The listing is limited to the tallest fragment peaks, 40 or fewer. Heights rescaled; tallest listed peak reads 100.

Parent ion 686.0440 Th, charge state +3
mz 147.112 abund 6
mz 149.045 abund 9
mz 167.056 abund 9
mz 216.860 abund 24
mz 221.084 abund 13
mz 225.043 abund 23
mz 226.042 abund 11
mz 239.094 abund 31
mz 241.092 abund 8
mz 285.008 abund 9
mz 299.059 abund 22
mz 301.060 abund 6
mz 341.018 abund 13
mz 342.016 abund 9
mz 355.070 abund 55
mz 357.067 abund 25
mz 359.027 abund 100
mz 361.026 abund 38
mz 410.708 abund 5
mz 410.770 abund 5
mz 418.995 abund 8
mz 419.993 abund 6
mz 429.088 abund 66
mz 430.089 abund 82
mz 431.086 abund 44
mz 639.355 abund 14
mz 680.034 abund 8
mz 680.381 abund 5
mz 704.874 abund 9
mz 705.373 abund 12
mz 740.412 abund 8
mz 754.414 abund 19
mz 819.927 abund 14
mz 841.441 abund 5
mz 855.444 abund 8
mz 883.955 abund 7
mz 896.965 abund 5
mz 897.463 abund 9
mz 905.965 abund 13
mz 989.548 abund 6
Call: GRLNRLPAAGVGDMVMATVK (high)
Precursor mass error: +1.0 ppm
Intensity explained: 16%
Cleavages seen: 7 of 19
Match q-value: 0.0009
Neutral mass: 2055.110 Da
Order not fixed by the main ion series: G1-D13
Assigned peaks:
754.41,b(15)^2
639.36,b(13)^2
819.93,b(16)^2
905.97,b(18)^2
705.37,b(14)^2 M+1
897.46,b(18)-17^2
704.87,b(14)^2
680.03,prec-18^3
855.44,b(17)^2
147.11,y(1)
989.55,b(10)-17
896.97,b(18)-18^2

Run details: The sample was taken from Mus musculus. The study asks which proteins bind ARAF in NRAS-mutated mouse melanoma cells. Endogenous ARAF was immunoprecipitated from ARAF-only cells (BRAF and CRAF double knockout, 5 replicates) and from control cells with shRNA knockdown of ARAF (4 replicates). The immune complexes were compared by label-free quantitative LC-MS/MS. Sample details: strain: NRAS-mutated mouse melanoma cells; material: cultured melanoma cells; medium: HAM F-12 with 10% fetal bovine serum; extract: anti-ARAF immunoprecipitation, on-bead tryptic digest. The protease used was trypsin. The instrument in this experiment was Q Exactive HF-X; ions were fragmented by HCD.